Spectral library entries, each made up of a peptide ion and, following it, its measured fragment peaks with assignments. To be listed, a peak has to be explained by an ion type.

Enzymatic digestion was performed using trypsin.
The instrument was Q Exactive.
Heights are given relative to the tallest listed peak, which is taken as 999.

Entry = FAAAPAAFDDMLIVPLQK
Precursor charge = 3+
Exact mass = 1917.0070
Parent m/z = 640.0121
| Ion m/z | I(rel) | assignment |
| ---: | ---: | ---: |
| 101.0696 | 112 | Q immonium |
| 115.0871 | 28 | internal AA-CO |
| 120.0816 | 999 | F immonium |
| 129.1025 | 116 | y1-H2O |
| 130.0865 | 43 | y1-NH3 |
| 141.1022 | 96 | internal AP-CO |
| 143.0813 | 19 | internal AA |
| 147.1133 | 43 | y1 |
| 169.0976 | 173 | internal AP |
| 183.1490 | 107 | internal PL-CO |
| 185.1653 | 74 | internal IV-CO |
| 191.1183 | 181 | a2 |
| 197.1292 | 62 | internal VP |
| 211.1441 | 121 | internal PL |
| 213.1597 | 21 | internal IV |
| 219.1133 | 292 | b2 |
| 240.1345 | 276 | internal AAP |
| 242.1508 | 40 | internal LQ |
| 245.1301 | 33 | internal ML |
| 257.1610 | 191 | y2-H2O |
| 258.1452 | 254 | y2-NH3 |
| 263.1023 | 31 | internal FD |
| 275.1715 | 128 | y2 |
| 290.1500 | 257 | b3 |
| 333.1906 | 24 | a4 |
| 339.2036 | 294 | internal PLQ |
| 361.1905 | 30 | b4 |
| 378.1303 | 28 | internal FDD |
| 387.2033 | 83 | internal PAAF |
| 388.2552 | 45 | y3 |
| 438.2723 | 37 | internal VPLQ |
| 449.1696 | 23 | internal AFDD |
| 458.2407 | 31 | b5 |
| 468.2820 | 38 | y4-NH3 |
| 485.3099 | 792 | y4 |
| 502.2314 | 95 | internal PAAFD |
| 529.2780 | 77 | b6 |
| 584.3730 | 178 | y5 |
| 600.3169 | 38 | b7 |
| 617.2574 | 194 | internal PAAFDD |
| 697.4615 | 76 | y6 |
Posterior probability: 99%